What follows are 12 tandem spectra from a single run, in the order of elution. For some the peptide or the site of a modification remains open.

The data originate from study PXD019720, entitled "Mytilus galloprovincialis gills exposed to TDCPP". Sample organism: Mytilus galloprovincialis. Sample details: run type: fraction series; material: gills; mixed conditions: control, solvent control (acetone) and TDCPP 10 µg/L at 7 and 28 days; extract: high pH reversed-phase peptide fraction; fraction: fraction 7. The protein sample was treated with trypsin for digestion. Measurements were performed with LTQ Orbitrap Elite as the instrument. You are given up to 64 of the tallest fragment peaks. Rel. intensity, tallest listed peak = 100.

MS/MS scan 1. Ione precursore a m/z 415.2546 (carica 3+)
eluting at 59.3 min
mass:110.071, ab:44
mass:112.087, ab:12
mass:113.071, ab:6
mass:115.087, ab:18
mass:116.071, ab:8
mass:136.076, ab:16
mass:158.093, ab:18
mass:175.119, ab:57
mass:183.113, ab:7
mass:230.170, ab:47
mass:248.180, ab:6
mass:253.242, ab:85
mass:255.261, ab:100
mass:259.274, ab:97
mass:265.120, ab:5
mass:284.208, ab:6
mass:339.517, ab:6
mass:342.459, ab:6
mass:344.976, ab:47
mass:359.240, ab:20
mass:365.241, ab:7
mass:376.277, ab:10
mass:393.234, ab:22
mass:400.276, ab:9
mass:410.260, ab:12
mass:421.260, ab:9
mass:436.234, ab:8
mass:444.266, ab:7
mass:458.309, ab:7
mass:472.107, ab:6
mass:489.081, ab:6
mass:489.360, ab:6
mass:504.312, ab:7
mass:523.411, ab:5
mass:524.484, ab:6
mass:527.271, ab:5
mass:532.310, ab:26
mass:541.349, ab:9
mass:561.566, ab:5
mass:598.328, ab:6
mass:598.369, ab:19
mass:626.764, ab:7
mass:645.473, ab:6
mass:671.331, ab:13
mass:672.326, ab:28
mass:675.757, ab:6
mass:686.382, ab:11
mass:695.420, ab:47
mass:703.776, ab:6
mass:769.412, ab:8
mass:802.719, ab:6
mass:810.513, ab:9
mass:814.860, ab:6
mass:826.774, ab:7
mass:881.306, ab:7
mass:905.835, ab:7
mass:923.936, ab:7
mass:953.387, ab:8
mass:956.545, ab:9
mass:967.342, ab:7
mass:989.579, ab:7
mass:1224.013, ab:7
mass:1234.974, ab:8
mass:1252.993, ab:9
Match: [+229.1629]-YRPGT[-18.0106]VALR (confidence 90%)
Share of listed intensity explained: 32% | Bond coverage: 8 of 8 | Neutral mass: 1242.742 Da | Residues the ladder does not order: none
Fragment assignments: 112.087: Imm-R-NH3, 136.076: Imm-Y, 158.093: y(1)-NH3, 175.119: y(1), 230.170: cleaved tag, 359.240: y(3), 365.241: a(1), 393.234: b(1), 458.309: y(4), 532.310: b(2)-NH3, 541.349: y(5), 598.369: y(6), 686.382: b(4)-NH3, 695.420: y(7), 769.412: b(5)-NH3, 956.545: b(7)

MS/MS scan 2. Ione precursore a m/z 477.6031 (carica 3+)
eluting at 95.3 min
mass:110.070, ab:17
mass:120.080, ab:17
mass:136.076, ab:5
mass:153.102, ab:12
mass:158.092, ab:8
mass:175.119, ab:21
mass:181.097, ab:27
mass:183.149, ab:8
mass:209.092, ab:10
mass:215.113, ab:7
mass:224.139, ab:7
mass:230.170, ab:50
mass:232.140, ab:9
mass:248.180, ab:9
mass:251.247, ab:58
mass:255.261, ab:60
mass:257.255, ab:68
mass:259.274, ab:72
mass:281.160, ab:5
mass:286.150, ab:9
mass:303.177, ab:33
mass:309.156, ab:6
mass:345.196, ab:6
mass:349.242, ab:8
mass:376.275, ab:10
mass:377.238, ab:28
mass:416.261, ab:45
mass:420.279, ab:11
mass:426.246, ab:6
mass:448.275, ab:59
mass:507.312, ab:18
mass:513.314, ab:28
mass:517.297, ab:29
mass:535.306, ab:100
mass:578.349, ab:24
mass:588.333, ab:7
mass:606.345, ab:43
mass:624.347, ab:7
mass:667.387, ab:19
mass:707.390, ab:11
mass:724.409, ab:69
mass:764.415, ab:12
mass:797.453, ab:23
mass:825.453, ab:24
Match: [+229.1629]-FASATGAT[-18.0106]PIAGR (confidence 90%)
Share of listed intensity explained: 66% | Bond coverage: 11 of 12 | Neutral mass: 1429.787 Da | Residues the ladder does not order: A7-T8
Fragment assignments: 120.080: Imm-F, 153.102: int. T[-18.0106]P-CO, 158.092: y(1)-NH3, 175.119: y(1), 181.097: int. T[-18.0106]P, 215.113: y(2)-NH3, 230.170: cleaved tag, 232.140: y(2), 286.150: y(3)-NH3, 303.177: y(3), 309.156: int. GAT[-18.0106]P, 349.242: a(1), 377.238: b(1), 416.261: y(4), 420.279: a(2), 448.275: b(2), 507.312: a(3), 513.314: y(5), 517.297: b(3)-H2O, 535.306: b(3), 578.349: a(4), 588.333: b(4)-H2O, 606.345: b(4), 667.387: y(7), 707.390: b(5), 724.409: y(8), 764.415: b(6), 825.453: y(9)

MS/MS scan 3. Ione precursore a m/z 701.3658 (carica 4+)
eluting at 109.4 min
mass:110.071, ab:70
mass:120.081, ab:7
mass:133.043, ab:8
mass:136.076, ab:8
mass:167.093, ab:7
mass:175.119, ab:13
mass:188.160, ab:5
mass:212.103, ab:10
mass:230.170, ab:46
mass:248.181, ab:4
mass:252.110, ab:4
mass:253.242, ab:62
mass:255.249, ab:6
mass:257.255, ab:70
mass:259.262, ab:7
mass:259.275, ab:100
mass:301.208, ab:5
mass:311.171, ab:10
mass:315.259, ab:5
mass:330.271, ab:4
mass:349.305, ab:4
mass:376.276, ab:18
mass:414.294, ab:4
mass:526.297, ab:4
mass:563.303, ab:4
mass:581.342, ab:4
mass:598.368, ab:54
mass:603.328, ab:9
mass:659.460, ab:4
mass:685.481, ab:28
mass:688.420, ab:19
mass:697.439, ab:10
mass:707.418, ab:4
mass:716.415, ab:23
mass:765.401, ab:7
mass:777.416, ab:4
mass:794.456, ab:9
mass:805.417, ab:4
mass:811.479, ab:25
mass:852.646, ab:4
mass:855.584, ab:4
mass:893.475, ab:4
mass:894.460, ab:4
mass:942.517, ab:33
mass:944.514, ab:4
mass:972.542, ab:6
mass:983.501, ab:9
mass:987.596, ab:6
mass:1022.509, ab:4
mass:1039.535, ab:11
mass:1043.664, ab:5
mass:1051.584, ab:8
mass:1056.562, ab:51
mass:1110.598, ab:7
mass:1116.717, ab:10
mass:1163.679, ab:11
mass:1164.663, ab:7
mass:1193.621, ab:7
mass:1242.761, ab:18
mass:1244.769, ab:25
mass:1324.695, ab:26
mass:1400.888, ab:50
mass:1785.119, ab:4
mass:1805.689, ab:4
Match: [+229.1629]-K[+229.1629]YE[+57.0215]DIC[+57.0215]PSTHNMNVPNVIR (confidence 50%) or [+229.1629]-K[+229.1629]YED[+57.0215]IC[+57.0215]PSTHNMNVPNVIR (confidence 25%) or something unlisted (confidence 25%)
These differ only in where the modification sits.
Neutral mass: 2801.434 Da
Fragment assignments (top candidate): 110.071: Imm-H, 133.043: Imm-C(cam), 136.076: Imm-Y, 175.119: y(1), 230.170: cleaved tag, 311.171: int. NVP, 526.297: b(4)(2+), 581.342: y(5)-NH3, 598.368: y(5), 697.439: y(6), 794.456: y(7)-NH3, 805.417: b(9)(2+), 811.479: y(7), 942.517: y(8), 1039.535: y(9)-NH3, 1051.584: b(4), 1056.562: y(9), 1164.663: b(5), 1193.621: y(10), 1324.695: b(6)

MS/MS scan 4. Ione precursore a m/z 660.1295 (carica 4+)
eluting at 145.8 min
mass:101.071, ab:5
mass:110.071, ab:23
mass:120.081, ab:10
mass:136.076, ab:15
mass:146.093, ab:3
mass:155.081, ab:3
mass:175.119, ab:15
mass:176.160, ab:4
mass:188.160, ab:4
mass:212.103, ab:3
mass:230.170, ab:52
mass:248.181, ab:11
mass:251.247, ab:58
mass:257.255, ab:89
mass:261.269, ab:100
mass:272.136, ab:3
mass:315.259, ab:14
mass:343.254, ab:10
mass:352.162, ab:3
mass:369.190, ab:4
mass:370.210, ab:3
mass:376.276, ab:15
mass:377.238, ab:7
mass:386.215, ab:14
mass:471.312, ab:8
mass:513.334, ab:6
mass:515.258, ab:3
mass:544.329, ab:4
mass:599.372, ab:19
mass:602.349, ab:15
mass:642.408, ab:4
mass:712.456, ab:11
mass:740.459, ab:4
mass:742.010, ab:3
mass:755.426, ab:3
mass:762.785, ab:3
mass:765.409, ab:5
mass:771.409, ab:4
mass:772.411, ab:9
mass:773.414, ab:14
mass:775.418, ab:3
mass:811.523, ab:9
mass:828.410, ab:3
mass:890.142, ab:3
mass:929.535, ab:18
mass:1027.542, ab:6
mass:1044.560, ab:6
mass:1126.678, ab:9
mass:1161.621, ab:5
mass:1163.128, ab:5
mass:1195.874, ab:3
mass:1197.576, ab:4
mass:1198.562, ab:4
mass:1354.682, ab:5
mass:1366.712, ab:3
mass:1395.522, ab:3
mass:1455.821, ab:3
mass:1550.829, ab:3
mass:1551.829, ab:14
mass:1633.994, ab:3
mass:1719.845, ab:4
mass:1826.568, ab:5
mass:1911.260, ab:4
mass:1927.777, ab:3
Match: [+229.1629]-IQQLVK[+229.1629]DYFN[+0.9840]GK[+229.1629]EPNR (confidence 90%)
Share of listed intensity explained: 33% | Bond coverage: 11 of 15 | Neutral mass: 2636.489 Da | Residues the ladder does not order: K6-D7, Y8-F9, G11-K12, P14-N15
Fragment assignments: 101.071: Imm-Q, 120.081: Imm-F, 136.076: Imm-Y, 175.119: y(1), 230.170: cleaved tag, 272.136: y(2)-NH3, 315.259: a(1), 343.254: b(1), 369.190: y(3)-NH3, 370.210: int. QQL, 386.215: y(3), 471.312: b(2), 515.258: y(4), 544.329: int. GK[+229.1629]E, 599.372: b(3), 642.408: b(7)(2+), 712.456: b(4), 811.523: b(5), 929.535: y(6), 1027.542: y(7)-NH3, 1044.560: y(7)

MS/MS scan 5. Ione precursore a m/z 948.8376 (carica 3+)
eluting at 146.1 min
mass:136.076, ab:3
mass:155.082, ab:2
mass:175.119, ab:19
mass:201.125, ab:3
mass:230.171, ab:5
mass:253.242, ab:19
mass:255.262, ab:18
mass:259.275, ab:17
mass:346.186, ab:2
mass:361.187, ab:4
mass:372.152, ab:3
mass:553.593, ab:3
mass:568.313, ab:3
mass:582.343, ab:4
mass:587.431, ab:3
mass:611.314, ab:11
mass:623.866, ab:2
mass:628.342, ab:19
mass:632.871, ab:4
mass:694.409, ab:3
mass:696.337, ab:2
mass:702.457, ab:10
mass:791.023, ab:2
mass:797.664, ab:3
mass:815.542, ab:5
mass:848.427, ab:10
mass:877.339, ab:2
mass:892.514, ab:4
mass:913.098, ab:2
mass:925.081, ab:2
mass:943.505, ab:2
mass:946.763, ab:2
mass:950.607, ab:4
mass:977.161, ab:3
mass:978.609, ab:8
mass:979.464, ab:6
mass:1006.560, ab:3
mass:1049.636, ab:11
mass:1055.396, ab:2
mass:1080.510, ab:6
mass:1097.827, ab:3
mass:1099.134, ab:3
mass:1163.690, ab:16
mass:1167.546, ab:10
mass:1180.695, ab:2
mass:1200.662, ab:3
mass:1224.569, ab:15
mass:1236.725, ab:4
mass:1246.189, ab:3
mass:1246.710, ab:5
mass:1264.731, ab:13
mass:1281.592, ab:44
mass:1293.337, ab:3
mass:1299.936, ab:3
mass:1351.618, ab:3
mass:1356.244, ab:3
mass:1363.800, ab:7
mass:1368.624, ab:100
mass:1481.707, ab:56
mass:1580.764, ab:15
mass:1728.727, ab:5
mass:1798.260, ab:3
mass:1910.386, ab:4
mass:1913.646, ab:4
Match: none found
Neutral mass: 2843.491 Da

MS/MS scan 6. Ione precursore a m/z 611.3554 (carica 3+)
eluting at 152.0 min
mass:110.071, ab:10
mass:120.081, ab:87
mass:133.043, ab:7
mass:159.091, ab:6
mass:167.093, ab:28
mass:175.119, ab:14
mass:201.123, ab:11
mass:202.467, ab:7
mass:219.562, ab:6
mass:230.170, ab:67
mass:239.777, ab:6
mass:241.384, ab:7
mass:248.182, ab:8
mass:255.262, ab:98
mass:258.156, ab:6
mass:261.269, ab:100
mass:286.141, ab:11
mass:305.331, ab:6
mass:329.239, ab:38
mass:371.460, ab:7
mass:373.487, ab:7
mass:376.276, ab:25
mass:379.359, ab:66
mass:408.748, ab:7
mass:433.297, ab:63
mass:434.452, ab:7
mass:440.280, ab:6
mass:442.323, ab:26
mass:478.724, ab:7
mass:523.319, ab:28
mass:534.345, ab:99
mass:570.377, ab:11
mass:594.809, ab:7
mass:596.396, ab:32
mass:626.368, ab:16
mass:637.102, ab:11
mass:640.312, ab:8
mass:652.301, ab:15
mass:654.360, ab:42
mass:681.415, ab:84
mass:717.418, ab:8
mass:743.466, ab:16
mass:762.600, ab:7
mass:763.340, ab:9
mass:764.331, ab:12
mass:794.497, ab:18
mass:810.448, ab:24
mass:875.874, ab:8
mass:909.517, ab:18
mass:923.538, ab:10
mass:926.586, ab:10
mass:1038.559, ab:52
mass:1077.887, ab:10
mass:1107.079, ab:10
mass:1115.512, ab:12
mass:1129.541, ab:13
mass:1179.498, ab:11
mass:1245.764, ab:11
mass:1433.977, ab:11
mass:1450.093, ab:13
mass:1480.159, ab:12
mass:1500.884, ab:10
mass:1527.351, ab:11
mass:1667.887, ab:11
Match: [+229.1629]-VH[+57.0215]MVGIDIFTGK[+229.1629] (confidence 75%) or something unlisted (confidence 25%)
Neutral mass: 1831.044 Da
Fragment assignments: 110.071: Imm-H, 120.081: Imm-F, 230.170: cleaved tag, 286.141: int. GID, 329.239: b(1), 376.276: y(1), 433.297: y(2), 523.319: b(2), 534.345: y(3), 626.368: a(3), 654.360: b(3), 681.415: y(4), 794.497: y(5), 810.448: b(5), 909.517: y(6), 923.538: b(6), 1038.559: b(7)

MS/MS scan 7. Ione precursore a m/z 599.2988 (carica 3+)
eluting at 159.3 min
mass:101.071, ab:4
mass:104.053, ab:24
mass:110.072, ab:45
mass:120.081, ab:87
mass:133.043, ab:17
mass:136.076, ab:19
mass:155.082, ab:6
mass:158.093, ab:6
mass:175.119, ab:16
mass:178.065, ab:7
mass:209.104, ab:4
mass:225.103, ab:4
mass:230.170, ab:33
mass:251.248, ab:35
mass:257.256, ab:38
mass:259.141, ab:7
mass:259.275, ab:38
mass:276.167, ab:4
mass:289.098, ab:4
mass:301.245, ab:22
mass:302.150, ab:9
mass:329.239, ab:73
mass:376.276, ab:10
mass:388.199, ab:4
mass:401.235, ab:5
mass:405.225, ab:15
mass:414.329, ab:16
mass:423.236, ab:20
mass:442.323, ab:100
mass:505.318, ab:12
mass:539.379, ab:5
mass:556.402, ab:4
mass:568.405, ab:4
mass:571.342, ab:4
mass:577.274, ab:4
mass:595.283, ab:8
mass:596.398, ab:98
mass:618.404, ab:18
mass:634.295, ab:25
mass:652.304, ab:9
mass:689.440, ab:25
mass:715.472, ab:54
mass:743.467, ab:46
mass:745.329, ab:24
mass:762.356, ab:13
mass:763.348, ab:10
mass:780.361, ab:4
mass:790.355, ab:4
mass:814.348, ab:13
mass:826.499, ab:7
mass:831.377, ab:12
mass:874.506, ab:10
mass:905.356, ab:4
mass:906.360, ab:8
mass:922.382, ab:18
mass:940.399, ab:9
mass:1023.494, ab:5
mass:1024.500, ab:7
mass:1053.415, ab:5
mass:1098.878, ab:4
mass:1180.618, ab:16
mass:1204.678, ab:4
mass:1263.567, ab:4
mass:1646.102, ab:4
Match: unidentified
Neutral mass: 1794.875 Da

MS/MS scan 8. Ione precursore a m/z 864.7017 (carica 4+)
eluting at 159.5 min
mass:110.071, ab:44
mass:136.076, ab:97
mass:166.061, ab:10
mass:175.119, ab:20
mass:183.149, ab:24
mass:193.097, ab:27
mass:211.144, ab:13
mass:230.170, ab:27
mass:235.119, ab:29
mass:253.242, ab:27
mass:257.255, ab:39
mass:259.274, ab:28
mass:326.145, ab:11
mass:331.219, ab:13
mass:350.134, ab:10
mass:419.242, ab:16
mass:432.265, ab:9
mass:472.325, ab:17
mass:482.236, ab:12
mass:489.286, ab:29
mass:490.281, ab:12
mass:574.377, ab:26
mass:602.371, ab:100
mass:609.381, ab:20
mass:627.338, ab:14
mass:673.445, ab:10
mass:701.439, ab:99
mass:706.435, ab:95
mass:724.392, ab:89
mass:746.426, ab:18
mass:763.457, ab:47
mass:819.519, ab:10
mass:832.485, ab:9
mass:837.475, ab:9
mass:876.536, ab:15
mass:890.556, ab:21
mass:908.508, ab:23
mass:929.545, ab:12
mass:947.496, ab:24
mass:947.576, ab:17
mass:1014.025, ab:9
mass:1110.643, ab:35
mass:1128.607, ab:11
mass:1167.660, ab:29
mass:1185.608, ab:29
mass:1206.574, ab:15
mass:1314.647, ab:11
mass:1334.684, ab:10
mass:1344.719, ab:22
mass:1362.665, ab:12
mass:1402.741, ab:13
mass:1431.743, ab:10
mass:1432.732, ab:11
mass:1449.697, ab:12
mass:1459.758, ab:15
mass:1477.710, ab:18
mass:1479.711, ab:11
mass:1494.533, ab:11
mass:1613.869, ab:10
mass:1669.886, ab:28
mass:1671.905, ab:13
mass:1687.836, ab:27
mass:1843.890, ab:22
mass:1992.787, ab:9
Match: [+229.1629]-TTGIVLDSGDGVSHTVPIYE[+57.0215]GYALPHAIMR (confidence 60%) or something unlisted (confidence 40%)
Neutral mass: 3454.778 Da
Fragment assignments: 110.071: Imm-H, 136.076: Imm-Y, 175.119: y(1), 183.149: int. PI-CO, 211.144: int. PI, 230.170: cleaved tag, 235.119: int. PH, 326.145: int. SHT, 331.219: b(1), 350.134: int. YE[+57.0215], 419.242: y(3), 432.265: b(2), 489.286: b(3), 490.281: y(4), 574.377: a(4), 602.371: b(4), 627.338: y(5), 673.445: a(5), 701.439: b(5), 724.392: y(6), 837.475: y(7), 908.508: y(8), 929.545: b(7), 1128.607: y(10), 1314.647: y(11), 1344.719: b(12), 1431.743: b(13), 1477.710: y(12), 1669.886: b(15), 1687.836: y(14)

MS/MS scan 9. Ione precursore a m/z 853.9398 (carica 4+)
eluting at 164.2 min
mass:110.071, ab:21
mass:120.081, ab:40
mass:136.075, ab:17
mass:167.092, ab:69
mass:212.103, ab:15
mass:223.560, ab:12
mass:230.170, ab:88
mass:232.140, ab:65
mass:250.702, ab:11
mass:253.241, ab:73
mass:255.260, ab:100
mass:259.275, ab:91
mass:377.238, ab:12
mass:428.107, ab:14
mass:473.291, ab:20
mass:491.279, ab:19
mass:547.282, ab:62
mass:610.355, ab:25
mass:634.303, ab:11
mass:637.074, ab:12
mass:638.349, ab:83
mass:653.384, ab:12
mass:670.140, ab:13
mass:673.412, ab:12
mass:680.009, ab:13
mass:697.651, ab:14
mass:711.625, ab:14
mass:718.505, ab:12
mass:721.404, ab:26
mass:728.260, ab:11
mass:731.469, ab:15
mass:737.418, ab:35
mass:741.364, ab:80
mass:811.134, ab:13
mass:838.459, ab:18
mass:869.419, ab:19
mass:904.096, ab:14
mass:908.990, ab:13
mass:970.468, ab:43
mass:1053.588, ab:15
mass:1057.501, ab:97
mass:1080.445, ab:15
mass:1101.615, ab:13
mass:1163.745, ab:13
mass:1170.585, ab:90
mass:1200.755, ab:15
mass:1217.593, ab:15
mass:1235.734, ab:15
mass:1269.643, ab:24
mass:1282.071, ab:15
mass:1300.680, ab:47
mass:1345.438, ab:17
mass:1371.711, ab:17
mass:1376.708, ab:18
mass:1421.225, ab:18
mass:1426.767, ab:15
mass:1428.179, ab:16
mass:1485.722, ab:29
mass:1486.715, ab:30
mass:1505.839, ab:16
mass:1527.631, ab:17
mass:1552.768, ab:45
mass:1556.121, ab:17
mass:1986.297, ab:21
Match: [+229.1629]-GFGFVTFK[+229.1629]DPNC[+57.0215]VDTVLSTQH[+57.0215]SIDGR (confidence 75%) or something unlisted (confidence 25%)
Neutral mass: 3411.730 Da
Fragment assignments: 110.071: Imm-H, 120.081: Imm-F, 230.170: cleaved tag, 232.140: y(2), 491.279: b(3), 547.282: y(5), 610.355: a(4), 638.349: b(4), 721.404: int. TFK[+229.1629]D, 737.418: b(5), 741.364: y(6), 838.459: b(6), 869.419: y(7), 970.468: y(8), 1057.501: y(9), 1170.585: y(10), 1269.643: y(11), 1485.722: y(13), 1486.715: y(13)+i

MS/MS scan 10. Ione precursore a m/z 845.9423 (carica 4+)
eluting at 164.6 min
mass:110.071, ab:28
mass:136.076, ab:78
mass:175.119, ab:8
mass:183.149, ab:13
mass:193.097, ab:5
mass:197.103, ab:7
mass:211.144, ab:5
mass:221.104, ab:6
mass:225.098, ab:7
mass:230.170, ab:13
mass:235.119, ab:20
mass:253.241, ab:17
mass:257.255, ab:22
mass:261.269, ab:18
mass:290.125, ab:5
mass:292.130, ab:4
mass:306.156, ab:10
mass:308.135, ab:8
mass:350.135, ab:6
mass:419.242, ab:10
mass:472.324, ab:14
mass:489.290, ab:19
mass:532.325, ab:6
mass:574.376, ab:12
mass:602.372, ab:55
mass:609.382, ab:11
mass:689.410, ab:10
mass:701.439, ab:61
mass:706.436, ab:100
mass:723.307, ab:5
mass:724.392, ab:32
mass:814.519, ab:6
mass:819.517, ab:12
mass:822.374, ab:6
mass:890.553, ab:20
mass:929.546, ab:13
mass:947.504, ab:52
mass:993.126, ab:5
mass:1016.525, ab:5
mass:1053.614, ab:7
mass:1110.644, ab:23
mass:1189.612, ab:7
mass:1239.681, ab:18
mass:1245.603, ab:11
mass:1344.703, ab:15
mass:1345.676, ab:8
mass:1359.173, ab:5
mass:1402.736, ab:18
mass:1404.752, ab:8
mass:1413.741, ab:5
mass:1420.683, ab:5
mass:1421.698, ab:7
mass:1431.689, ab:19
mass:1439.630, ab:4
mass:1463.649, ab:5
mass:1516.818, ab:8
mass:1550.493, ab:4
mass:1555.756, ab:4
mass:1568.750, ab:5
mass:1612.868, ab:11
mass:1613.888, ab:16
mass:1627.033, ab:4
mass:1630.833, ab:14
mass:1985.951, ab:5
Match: [+229.1629]-TTGIVMDS[-18.0106]GDGVSHTVPIYEGYALPHAILR (confidence 65%) or [+229.1629]-TTGIVMDSGDGVS[-18.0106]HTVPIYEGYALPHAILR (confidence 15%) or [+229.1629]-TTGIVMDSGD[-18.0106]GVSHTVPIYEGYALPHAILR (confidence 5%) or something unlisted (confidence 15%)
These differ only in where the modification sits.
Neutral mass: 3379.740 Da
Fragment assignments (top candidate): 110.071: Imm-H, 136.076: Imm-Y, 175.119: y(1), 183.149: int. PI-CO, 197.103: int. SH-CO, 211.144: int. PI, 225.098: int. SH, 230.170: cleaved tag, 235.119: int. PH, 292.130: int. GYA, 306.156: int. PHA, 350.135: int. YEG, 419.242: int. ALPH, 472.324: y(4), 489.290: b(3), 532.325: int. PHAIL, 574.376: a(4), 602.372: b(4), 609.382: y(5), 689.410: y(6)-NH3, 701.439: b(5), 706.436: y(6), 819.517: y(7), 890.553: y(8), 947.504: b(7), 1016.525: b(8), 1053.614: y(9), 1110.644: y(10), 1239.681: y(11), 1245.603: b(11), 1402.736: y(12), 1431.689: b(13), 1568.750: b(14), 1612.868: y(14)

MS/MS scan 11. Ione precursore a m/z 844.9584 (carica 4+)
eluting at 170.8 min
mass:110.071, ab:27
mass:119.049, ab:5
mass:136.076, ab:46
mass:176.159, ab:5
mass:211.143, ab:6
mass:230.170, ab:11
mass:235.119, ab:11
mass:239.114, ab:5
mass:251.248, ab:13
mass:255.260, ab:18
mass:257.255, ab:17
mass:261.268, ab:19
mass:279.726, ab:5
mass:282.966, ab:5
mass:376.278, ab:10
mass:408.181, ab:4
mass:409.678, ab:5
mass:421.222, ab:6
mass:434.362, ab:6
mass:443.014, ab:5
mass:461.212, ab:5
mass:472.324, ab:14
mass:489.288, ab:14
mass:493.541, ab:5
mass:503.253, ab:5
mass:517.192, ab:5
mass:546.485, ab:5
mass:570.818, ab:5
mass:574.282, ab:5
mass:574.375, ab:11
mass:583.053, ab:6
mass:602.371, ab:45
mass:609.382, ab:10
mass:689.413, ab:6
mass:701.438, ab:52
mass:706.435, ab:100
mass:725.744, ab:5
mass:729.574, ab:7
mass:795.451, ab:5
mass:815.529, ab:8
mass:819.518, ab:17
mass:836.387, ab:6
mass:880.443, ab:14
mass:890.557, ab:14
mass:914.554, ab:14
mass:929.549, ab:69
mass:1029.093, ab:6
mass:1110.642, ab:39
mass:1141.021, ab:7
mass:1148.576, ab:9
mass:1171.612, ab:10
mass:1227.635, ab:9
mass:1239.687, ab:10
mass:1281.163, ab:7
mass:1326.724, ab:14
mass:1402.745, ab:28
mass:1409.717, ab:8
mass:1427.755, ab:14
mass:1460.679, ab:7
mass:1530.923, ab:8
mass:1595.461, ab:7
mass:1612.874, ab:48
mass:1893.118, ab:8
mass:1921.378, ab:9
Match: [+229.1629]-TTGIVLDS[-18.0106]GDGVTHTVPIYEGYALPHAILR (confidence 70%) or [+229.1629]-TTGIVLDSGD[-18.0106]GVTHTVPIYEGYALPHAILR (confidence 10%) or something unlisted (confidence 20%)
These differ only in where the modification sits.
Neutral mass: 3375.804 Da
Fragment assignments (top candidate): 110.071: Imm-H, 136.076: Imm-Y, 211.143: int. PI, 230.170: cleaved tag, 235.119: int. PH, 239.114: int. TH, 472.324: y(4), 489.288: b(3), 503.253: int. PIYE, 574.375: a(4), 602.371: b(4), 609.382: y(5), 689.413: y(6)-NH3, 701.438: b(5), 706.435: y(6), 819.518: y(7), 890.557: y(8), 929.549: b(7), 1110.642: y(10), 1227.635: b(11), 1239.687: y(11), 1402.745: y(12), 1427.755: b(13), 1612.874: y(14)

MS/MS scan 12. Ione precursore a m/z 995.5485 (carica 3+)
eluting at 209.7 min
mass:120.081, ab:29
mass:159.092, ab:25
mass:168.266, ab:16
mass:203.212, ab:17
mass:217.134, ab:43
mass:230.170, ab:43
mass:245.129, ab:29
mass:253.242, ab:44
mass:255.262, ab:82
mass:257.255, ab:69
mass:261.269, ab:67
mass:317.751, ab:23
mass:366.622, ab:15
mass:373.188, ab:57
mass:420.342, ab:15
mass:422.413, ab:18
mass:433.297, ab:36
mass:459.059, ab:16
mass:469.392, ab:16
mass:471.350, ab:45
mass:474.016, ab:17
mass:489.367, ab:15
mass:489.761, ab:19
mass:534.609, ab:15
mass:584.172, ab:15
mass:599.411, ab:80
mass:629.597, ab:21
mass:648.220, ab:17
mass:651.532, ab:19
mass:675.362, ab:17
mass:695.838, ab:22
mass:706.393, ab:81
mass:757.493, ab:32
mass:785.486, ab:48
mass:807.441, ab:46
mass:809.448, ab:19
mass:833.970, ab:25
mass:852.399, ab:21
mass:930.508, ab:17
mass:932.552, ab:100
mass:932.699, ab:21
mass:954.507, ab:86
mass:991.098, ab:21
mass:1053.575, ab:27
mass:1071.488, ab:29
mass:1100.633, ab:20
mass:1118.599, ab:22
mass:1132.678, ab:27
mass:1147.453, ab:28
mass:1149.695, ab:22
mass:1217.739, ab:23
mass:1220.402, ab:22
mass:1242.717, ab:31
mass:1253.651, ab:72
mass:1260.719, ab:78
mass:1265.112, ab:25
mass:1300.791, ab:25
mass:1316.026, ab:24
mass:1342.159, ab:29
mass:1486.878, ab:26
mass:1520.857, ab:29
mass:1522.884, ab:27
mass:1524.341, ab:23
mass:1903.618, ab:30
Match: K[+229.1629]IQWFLSQPFQVAEVFTGSEGK[+229.1629] (confidence 99%)
Share of listed intensity explained: 45% | Bond coverage: 12 of 21 | Neutral mass: 2983.624 Da | Residues the ladder does not order: K1-I2, L6-S7, P9-V12, A13-E14, G18-E20, G21-K22
Fragment assignments: 120.081: Imm-F, 159.092: Imm-W, 230.170: cleaved tag, 373.188: int. QPF, 433.297: y(2), 471.350: b(2), 599.411: b(3), 706.393: y(5), 757.493: a(4), 785.486: b(4), 807.441: y(6), 932.552: b(5), 954.507: y(7), 1053.575: y(8), 1132.678: b(7), 1242.717: b(8)-H2O, 1253.651: y(10), 1260.719: b(8)